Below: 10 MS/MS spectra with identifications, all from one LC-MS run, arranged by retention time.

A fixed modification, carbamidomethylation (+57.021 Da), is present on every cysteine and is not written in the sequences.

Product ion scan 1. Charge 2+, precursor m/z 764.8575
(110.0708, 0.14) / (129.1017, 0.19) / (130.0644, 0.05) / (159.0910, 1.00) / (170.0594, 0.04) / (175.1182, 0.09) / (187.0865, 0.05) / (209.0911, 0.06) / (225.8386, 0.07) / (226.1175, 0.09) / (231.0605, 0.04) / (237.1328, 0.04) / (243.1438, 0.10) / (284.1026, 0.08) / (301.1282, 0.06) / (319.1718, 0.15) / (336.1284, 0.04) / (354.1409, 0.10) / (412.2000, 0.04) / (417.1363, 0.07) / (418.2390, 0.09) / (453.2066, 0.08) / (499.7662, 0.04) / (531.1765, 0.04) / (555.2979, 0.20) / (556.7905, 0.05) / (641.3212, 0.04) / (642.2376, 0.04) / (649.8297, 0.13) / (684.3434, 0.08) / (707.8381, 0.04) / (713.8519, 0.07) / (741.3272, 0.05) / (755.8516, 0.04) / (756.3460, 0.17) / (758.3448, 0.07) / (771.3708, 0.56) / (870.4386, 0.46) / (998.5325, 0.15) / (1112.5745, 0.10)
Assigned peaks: {"y1 +R": 175.1182, "y3 +GS": 319.1718, "y4 +V": 418.2390, "y5 +H": 555.2979, "y6 +E": 684.3434, "y7 +S": 771.3708, "y8 +V": 870.4386, "y9 +K": 998.5325, "y9 2+": 499.7662, "y10 +N": 1112.5745, "y10 2+": 556.7905, "y11 2+ +W": 649.8297, "b2 +DD": 231.0605, "b3 +W": 417.1363, "b4 +N": 531.1765, "b6 +KV": 758.3448, "y11-NH3 2+": 641.3212, "precursor-H2O 2+": 755.8516, "precursor-NH3 2+": 756.3460, "HV internal": 237.1328, "NK internal": 243.1438, "WN internal": 301.1282, "SEH-H2O internal": 336.1284, "SEH internal": 354.1409, "VSEH internal": 453.2066, "H immonium": 110.0708, "W immonium": 159.0910}
Suggested sequence: DDWNKVSEHVGSR, 99%
Residues whose order the peaks leave open: G11-S12

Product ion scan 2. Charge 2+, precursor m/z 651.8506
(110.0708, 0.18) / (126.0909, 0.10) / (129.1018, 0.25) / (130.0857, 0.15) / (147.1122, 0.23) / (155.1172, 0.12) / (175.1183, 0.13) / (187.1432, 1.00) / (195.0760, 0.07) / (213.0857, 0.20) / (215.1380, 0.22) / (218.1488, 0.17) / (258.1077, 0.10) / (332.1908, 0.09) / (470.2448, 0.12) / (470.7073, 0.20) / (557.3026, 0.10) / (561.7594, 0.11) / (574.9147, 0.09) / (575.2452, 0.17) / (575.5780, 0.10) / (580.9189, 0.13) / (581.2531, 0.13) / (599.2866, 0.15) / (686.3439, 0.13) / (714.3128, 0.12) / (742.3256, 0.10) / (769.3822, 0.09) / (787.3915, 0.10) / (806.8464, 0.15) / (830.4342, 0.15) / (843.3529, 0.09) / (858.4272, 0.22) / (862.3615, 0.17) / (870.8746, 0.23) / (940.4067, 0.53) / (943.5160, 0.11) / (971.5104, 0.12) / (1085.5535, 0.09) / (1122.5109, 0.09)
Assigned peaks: {"y1 +K": 147.1122, "y2 +A": 218.1488, "y3 +N": 332.1908, "b5": 557.3026, "b6 +E": 686.3439, "b7 +T": 787.3915, "b8 +A": 858.4272, "b9 +L": 971.5104, "b10 +N": 1085.5535, "y1-H2O": 129.1018, "y1-NH3": 130.0857, "b7-H2O": 769.3822, "a8": 830.4342, "a9": 943.5160}
Suggested sequence: RDTALETALNAK, 99%
Source protein: SWI/SNF-related matrix-associated actin-dependent regulator of chromatin subfamily A member 4 (SMARCA4, P51532)
Location: 426-437
Residues whose order the peaks leave open: R1-L5

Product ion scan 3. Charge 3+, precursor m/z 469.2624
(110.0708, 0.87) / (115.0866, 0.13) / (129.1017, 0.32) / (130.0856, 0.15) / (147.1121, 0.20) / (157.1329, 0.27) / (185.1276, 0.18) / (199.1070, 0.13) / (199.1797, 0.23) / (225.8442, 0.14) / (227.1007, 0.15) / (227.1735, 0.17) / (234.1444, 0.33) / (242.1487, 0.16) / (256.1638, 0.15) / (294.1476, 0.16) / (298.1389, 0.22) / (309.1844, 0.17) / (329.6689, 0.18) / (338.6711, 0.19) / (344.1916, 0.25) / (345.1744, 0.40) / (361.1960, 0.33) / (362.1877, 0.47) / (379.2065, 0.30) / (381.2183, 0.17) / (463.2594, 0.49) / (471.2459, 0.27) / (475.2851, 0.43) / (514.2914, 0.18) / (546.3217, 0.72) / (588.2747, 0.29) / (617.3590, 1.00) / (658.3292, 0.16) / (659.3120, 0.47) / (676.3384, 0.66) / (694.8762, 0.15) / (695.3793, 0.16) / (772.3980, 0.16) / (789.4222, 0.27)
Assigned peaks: {"y1 +K": 147.1121, "y2 +S": 234.1444, "y4 +IQ": 475.2851, "y5 +A": 546.3217, "y6 +A": 617.3590, "y6 2+": 309.1844, "y10 2+": 514.2914, "b2 +QL": 242.1487, "b3 +H": 379.2065, "b6 +PEA": 676.3384, "b6 2+": 338.6711, "b7 +I": 789.4222, "y1-H2O": 129.1017, "y1-NH3": 130.0856, "y3-H2O": 344.1916, "y3-NH3": 345.1744, "b3-H2O": 361.1960, "b5-NH3": 588.2747, "b5-H2O 2+": 294.1476, "b6-H2O": 658.3292, "b6-NH3": 659.3120, "b6-H2O 2+": 329.6689, "b7-NH3": 772.3980, "precursor-H2O 3+": 463.2594, "AI-CO internal": 157.1329, "AI internal": 185.1276, "PE-CO internal": 199.1070, "PE internal": 227.1007, "AIA internal": 256.1638, "PEA internal": 298.1389, "H immonium": 110.0708}
Suggested sequence: QLHPEAIAAIQSK, 99%
Source protein: Microspherule protein 1 (MCRS1, Q96EZ8)
Location: 194-206
Residues whose order the peaks leave open: Q1-L2, P4-A6, I10-Q11

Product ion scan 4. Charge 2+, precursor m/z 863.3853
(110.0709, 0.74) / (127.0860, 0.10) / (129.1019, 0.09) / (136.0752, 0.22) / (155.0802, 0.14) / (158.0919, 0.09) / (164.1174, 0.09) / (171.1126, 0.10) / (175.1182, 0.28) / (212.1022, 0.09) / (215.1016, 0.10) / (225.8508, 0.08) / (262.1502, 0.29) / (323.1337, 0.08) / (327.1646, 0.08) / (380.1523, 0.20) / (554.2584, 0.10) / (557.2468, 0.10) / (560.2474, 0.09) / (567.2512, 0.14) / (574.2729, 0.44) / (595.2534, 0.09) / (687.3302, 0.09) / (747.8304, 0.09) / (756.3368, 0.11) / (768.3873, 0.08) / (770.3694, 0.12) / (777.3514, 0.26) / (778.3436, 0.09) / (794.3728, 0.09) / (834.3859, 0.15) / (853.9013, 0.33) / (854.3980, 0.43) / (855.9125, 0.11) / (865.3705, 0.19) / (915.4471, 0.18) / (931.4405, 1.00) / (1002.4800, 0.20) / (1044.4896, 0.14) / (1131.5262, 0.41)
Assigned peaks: {"y1 +R": 175.1182, "y2 +S": 262.1502, "y4 +YE": 554.2584, "y6 +TL": 768.3873, "y7 +F": 915.4471, "y8 +E": 1044.4896, "y9 +S": 1131.5262, "y12 2+ +ENH": 756.3368, "b2 +VD": 215.1016, "b5 +ENH": 595.2534, "y1-NH3": 158.0919, "y12-NH3 2+": 747.8304, "a5": 567.2512, "H immonium": 110.0709, "Y immonium": 136.0752}
Suggested sequence: VDENHSEFTLYESR, 99%
Source protein: AT-rich interactive domain-containing protein 1A (ARID1A, O14497)
Location: 2244-2257
Residues whose order the peaks leave open: V1-D2, E3-H5, T9-L10, Y11-E12
Likely co-fragmented peptide: QGPGGPTQAPPYPGMNR, 2+, precursor 862.91. Ions: y5 574.2729, b9 794.3728, y7 834.3859, y8 931.4405, y9 1002.4800

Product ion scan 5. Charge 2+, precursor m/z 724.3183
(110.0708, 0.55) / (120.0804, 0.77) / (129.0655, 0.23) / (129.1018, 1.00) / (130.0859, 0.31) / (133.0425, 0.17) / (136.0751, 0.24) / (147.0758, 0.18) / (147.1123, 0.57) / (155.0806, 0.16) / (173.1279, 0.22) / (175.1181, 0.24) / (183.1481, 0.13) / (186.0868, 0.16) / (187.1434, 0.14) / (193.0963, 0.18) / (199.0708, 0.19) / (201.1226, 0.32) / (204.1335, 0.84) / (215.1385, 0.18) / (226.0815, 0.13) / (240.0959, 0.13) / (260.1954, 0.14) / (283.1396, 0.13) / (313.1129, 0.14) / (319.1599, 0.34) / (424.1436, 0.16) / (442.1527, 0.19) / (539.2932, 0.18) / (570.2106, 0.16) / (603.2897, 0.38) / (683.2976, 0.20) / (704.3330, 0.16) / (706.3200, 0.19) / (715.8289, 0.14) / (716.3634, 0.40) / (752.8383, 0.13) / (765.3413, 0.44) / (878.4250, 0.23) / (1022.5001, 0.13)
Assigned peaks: {"y1 +K": 147.1123, "y2 +I": 260.1954, "y6": 765.3413, "y7 +I": 878.4250, "b2 +[-17.0265]-QN": 226.0815, "b3 +S": 313.1129, "b4 +E": 442.1527, "b5 +Q": 570.2106, "b6 +I": 683.2976, "y1-H2O": 129.1018, "y1-NH3": 130.0859, "b4-H2O": 424.1436}
Suggested sequence: [-17.0265]-QNSEQIDM[+15.9949]QDIK, 99%
Source protein: AT-rich interactive domain-containing protein 2 (ARID2, Q68CP9)
Location: 1339-1350
Residues whose order the peaks leave open: Q1-N2, D7-D10

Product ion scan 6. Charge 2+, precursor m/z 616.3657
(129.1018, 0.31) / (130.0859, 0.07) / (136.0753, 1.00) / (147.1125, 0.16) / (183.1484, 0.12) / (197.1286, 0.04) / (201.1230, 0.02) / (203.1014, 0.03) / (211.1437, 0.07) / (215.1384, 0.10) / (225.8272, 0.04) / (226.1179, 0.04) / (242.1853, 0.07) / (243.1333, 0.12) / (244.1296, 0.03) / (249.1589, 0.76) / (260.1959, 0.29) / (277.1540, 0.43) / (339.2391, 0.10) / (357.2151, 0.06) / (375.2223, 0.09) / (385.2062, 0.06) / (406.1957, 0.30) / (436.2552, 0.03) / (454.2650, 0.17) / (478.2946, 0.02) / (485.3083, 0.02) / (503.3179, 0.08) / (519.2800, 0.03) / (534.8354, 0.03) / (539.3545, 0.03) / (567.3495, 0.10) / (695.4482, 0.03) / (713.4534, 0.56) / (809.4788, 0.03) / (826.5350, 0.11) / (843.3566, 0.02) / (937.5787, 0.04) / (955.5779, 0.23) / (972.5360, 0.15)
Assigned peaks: {"y1 +K": 147.1125, "y2 +L": 260.1959, "y3 +D": 375.2223, "y4 +K": 503.3179, "y6 +PL": 713.4534, "y7 +I": 826.5350, "y8 +E": 955.5779, "y8 2+": 478.2946, "y9 2+ +L": 534.8354, "b2 +YL": 277.1540, "b3 +E": 406.1957, "b4 +I": 519.2800, "b8": 972.5360, "y1-H2O": 129.1018, "y1-NH3": 130.0859, "y2-H2O": 242.1853, "y3-H2O": 357.2151, "y4-H2O": 485.3083, "y6-H2O": 695.4482, "a2": 249.1589, "IP-CO internal": 183.1484, "IP internal": 211.1437, "LE-CO internal": 215.1384, "LE internal": 243.1333, "KD internal": 244.1296, "PLK internal": 339.2391, "PLKD internal": 454.2650, "PLKDL internal": 567.3495, "Y immonium": 136.0753}
Suggested sequence: YLEIPLKDLK, 99%
Source protein: Actin-related protein 8 (ACTR8, Q9H981)
Location: 219-228
Residues whose order the peaks leave open: P5-L6

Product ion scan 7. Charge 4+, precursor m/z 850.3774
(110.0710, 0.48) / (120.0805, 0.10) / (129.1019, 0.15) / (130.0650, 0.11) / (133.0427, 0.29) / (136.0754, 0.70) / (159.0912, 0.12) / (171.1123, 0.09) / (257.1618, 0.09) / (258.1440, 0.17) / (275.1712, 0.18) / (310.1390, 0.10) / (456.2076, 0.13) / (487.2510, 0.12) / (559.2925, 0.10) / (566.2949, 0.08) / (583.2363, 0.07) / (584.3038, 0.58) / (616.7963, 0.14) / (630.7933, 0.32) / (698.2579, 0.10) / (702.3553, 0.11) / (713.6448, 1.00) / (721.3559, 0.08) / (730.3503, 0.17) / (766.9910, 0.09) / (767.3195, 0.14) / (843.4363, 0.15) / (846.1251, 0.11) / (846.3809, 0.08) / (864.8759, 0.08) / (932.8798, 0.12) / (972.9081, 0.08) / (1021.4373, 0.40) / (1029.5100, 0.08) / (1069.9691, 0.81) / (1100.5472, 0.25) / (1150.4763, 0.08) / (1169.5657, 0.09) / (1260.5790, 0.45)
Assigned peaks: {"y2 +QK": 275.1712, "y4 +PD": 487.2510, "y5 +P": 584.3038, "y6 +H": 721.3559, "y14 2+": 864.8759, "y16 2+ +SE": 972.9081, "y17 2+ +P": 1021.4373, "y18 2+ +P": 1069.9691, "y18 3+": 713.6448, "y19 3+ +C": 766.9910, "b2 +LG": 171.1123, "b7": 730.3503, "b8 +I": 843.4363, "b9 +W": 1029.5100, "b10 +A": 1100.5472, "b11 +C": 1260.5790, "b11 2+": 630.7933, "y1-H2O": 129.1019, "y2-H2O": 257.1618, "y2-NH3": 258.1440, "y5-H2O": 566.2949, "a7": 702.3553, "precursor-NH3 4+": 846.1251, "PPD internal": 310.1390, "PPSEGD internal": 583.2363, "H immonium": 110.0710, "F immonium": 120.0805, "C(cam) immonium": 133.0427, "Y immonium": 136.0754, "W immonium": 159.0912, "y19 3+ M+1": 767.3195, "precursor-NH3 4+ M+1": 846.3809}
Suggested sequence: LGYTTGHIWACPPSEGDDYIFHCHPPDQK, 90%
Source protein: Histone acetyltransferase p300 (EP300, Q09472)
Location: 1428-1456
Residues whose order the peaks leave open: L1-G2, Y3-H7, S14-E15, G16-C23, P26-D27, Q28-K29

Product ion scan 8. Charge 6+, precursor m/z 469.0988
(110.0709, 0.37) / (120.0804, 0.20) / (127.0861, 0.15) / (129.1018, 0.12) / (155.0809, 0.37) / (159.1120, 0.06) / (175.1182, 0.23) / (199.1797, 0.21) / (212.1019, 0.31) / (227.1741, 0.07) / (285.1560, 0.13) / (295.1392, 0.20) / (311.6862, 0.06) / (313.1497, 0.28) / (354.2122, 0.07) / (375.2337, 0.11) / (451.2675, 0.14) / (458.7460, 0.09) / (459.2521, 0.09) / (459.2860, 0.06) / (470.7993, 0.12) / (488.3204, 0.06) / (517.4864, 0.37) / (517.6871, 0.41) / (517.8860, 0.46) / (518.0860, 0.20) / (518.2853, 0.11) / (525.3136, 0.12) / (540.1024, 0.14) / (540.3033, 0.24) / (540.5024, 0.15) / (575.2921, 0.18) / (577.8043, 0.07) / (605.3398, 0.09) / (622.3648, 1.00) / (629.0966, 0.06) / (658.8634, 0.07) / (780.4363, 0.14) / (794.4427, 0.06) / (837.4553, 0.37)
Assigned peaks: {"y1 +R": 175.1182, "y3 +SL": 375.2337, "y4 +I": 488.3204, "y10 2+": 577.8043, "b2 +LL": 227.1741, "b11 2+": 658.8634, "b6-NH3": 622.3648, "b6-NH3 2+": 311.6862, "a2": 199.1797, "H immonium": 110.0709, "F immonium": 120.0804}
Suggested sequence: LLAANRTCLRFLLLSAHSHFISLR, 90%
Source protein: AT-rich interactive domain-containing protein 2 (ARID2, Q68CP9)
Location: 305-328
Residues whose order the peaks leave open: A3-F11, S15-F20, S22-L23

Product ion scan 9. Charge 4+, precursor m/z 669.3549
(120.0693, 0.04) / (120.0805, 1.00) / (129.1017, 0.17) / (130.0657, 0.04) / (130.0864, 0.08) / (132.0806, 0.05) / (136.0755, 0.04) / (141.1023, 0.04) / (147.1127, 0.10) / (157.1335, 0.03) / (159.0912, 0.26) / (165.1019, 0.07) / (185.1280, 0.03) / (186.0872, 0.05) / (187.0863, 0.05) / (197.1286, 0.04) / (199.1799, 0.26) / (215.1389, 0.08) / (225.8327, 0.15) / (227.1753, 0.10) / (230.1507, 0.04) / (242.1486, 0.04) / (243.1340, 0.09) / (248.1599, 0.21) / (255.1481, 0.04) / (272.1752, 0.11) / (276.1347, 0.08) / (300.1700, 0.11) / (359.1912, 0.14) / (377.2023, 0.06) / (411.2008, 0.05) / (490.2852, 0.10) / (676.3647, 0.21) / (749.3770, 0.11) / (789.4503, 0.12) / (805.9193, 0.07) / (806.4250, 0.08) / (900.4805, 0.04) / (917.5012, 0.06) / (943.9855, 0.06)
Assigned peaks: {"y1 +K": 147.1127, "y2 +T": 248.1599, "y3 +E": 377.2023, "y4 +L": 490.2852, "y5 +W": 676.3647, "y6 +L": 789.4503, "y7 +Q": 917.5012, "b2 +LL": 227.1753, "b14 2+": 749.3770, "b15 2+ +L": 805.9193, "y1-H2O": 129.1017, "y1-NH3": 130.0864, "y2-H2O": 230.1507, "y3-H2O": 359.1912, "y7-NH3": 900.4805, "a2": 199.1799, "LA-CO internal": 157.1335, "LA internal": 185.1280, "GQ internal": 186.0872, "EL-CO internal": 215.1389, "QL internal": 242.1486, "EL internal": 243.1340, "LW-CO internal": 272.1752, "FQ internal": 276.1347, "LW internal": 300.1700, "F immonium": 120.0805, "W immonium": 159.0912, "b15 2+ M+1": 806.4250}
Suggested sequence: LLGQSQDNEKELAALFQLWLETK, 90%
Source protein: Nuclear factor related to kappa-B-binding protein (NFRKB, Q6P4R8)
Location: 460-482
Residues whose order the peaks leave open: G3-A14

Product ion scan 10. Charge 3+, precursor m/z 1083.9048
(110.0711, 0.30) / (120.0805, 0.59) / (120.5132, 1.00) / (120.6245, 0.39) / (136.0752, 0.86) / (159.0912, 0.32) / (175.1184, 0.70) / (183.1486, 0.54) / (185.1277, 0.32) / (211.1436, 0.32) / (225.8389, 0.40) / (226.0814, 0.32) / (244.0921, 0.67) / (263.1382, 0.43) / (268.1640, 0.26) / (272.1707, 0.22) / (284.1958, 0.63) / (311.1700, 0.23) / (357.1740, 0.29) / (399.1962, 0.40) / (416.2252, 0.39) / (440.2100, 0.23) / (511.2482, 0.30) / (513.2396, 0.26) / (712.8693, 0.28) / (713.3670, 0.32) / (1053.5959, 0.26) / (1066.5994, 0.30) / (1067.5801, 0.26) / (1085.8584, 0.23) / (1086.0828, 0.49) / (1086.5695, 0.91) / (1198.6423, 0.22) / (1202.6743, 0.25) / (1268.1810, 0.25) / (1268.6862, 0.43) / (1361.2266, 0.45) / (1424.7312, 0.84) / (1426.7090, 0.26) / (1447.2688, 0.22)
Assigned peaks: {"y1 +R": 175.1184, "y9": 1198.6423, "y11 +PE": 1424.7312, "y11 2+": 712.8693, "y18 2+": 1053.5959, "y21 2+ +NAI": 1202.6743, "y22 2+ +M": 1268.1810, "y23 2+ +W": 1361.2266, "y25 2+ +TA": 1447.2688, "b2 +EN": 244.0921, "b3 +I": 357.1740, "b2-H2O": 226.0814, "b4-H2O": 440.2100, "b5-H2O": 511.2482, "LP-CO internal": 183.1486, "AI internal": 185.1277, "LP internal": 211.1436, "IGL internal": 284.1958, "H immonium": 110.0711, "Y immonium": 136.0752, "W immonium": 159.0912, "y11 2+ M+1": 713.3670, "y22 2+ M+1": 1268.6862}
Suggested sequence: ENITAWMNAIGLIITALPEPYWIVLHDR, 90%
Source protein: Mediator of RNA polymerase II transcription subunit 23 (MED23, Q9ULK4)
Location: 1140-1167
Residues whose order the peaks leave open: E1-N2, T4-A5, N8-I10, G11-L17, P18-E19, P20-D27

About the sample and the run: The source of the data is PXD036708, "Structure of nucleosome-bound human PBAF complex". In terms of species, the sample is from Homo sapiens. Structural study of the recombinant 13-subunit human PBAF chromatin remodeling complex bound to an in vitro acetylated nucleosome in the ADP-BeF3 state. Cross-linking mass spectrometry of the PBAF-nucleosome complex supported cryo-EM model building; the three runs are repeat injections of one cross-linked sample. The sample: strain: Expi293F; material: purified recombinant PBAF complex bound to acetylated nucleosome; treatment: DSS cross-linking with ADP-BeF3. Proteolytic enzyme: trypsin. Measured on Q Exactive (HCD).